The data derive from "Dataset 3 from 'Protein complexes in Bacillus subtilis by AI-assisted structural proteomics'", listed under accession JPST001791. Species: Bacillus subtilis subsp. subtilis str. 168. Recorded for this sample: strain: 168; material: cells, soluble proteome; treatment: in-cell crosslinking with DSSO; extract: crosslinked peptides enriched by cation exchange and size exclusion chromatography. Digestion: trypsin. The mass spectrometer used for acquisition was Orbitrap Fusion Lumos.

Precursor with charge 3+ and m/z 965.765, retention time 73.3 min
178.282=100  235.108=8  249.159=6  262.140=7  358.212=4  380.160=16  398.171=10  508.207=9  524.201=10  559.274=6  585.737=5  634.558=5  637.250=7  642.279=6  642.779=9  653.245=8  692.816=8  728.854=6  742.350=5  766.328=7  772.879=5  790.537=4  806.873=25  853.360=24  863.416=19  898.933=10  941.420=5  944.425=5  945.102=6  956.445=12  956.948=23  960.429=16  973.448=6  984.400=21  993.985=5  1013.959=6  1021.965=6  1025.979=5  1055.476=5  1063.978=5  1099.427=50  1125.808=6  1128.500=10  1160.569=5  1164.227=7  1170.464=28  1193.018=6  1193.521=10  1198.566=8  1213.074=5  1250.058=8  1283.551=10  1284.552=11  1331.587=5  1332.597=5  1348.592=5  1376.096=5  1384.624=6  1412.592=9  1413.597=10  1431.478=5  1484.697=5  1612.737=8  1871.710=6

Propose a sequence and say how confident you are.
FSYIEETAKEEGVELADMSLEDM[Oxidation]DK [0.99]

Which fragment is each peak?
1099.43 [y9], 1170.46 [y10], 806.87 [b14++], 853.36 [y7], 956.95 [b17++ iso1], 984.40 [y8], 863.42 [b15++], 380.16 [b3-H2O], 956.45 [b17++], 1284.55 [y11 iso1], 1283.55 [y11], 1413.60 [y12 iso1], 1193.52 [y21++ iso1], 898.93 [b16++], 1128.50 [y20++], 398.17 [b3], 524.20 [y4], 1412.59 [y12], 642.78 [y11++ iso1], 653.25 [y5], 1198.57 [b10], 1612.74 [b14], 235.11 [b2], 692.82 [b12++], 766.33 [y6], 262.14 [y2], 1384.62 [b12], 1193.02 [y21++], 642.28 [y11++], 1021.97 [b18++], 941.42 [b8], 1063.98 [y19++], 1348.59 [y12-CH4SO], 944.43 [precursor-CH4SO+++], 742.35 [b13++], 585.74 [y10++]